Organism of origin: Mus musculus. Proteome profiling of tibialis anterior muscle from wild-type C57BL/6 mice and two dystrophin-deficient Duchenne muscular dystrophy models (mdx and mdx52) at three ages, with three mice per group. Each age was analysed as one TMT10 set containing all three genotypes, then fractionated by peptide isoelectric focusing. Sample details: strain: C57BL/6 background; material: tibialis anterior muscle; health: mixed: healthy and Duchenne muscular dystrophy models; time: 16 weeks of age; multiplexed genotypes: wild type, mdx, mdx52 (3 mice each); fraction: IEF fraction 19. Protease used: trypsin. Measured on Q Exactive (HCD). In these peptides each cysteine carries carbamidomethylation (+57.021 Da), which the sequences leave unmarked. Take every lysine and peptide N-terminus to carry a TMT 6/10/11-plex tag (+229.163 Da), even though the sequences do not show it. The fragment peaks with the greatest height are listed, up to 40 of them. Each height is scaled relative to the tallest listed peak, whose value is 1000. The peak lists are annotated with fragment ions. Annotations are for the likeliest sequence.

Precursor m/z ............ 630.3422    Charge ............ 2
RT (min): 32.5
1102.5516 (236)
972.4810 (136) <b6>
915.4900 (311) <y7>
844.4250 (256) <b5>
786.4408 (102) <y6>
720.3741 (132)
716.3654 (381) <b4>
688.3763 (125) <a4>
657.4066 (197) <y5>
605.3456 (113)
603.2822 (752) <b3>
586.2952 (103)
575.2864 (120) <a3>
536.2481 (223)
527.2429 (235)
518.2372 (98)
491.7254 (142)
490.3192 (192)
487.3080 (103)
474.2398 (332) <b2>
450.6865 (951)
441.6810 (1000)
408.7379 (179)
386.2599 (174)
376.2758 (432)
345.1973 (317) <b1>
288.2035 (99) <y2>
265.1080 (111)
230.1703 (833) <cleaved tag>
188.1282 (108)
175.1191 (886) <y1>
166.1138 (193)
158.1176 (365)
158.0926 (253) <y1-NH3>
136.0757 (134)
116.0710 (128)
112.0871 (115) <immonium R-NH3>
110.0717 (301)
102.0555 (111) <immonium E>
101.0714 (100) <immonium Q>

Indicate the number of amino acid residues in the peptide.
8 residues in total.

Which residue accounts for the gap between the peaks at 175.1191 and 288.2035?
The observed gap, 113.0844, agrees with the residue mass of leucine or isoleucine (L/I), 113.0841.

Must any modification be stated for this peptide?
No, none to report.

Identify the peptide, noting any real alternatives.
DEEIQQLR (prob. 99%)

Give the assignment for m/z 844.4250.
The identity of the m/z 844.4250 peak is b5: the first 5 residues (DEEIQ), charge 1+.

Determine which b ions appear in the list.
b1, b2, b3, b4, b5 and b6.